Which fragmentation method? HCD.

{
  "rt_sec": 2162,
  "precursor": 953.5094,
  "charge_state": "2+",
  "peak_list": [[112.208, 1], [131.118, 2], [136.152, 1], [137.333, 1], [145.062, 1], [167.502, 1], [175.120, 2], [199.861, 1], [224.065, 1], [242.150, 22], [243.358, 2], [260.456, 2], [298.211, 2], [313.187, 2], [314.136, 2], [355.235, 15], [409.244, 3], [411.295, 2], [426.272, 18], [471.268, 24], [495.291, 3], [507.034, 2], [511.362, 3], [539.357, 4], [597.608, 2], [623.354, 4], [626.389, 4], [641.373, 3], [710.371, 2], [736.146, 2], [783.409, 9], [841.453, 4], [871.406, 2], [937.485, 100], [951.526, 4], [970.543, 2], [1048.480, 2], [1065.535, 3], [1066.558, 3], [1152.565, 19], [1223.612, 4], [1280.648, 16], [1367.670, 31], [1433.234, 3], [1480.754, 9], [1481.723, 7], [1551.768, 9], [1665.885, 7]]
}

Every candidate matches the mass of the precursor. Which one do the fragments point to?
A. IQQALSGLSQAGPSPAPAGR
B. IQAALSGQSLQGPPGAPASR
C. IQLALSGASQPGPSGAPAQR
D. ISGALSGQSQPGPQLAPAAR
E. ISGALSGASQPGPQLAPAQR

The answer is C, IQLALSGASQPGPSGAPAQR. Matched b and y ions by option: 4 for A, 5 for B, 15 for C, 1 for D and 2 for E.

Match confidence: 99%
Ion assignments: internal SG 145.06 | y1+ 175.12 | b2+ 242.15 | internal LAL 298.21 | internal QLA 313.19 | b3+ 355.24 | b4-NH3+ 409.24 | b4+ 426.27 | y4+ 471.27 | a5+ 511.36 | b5+ 539.36 | b6+ 626.39 | y8+ 783.41 | y10+ 937.49 | b10-H2O+ 951.53 | y11+ 1065.54 | y12+ 1152.57 | y13+ 1223.61 | y14+ 1280.65 | y15+ 1367.67 | y16+ 1480.75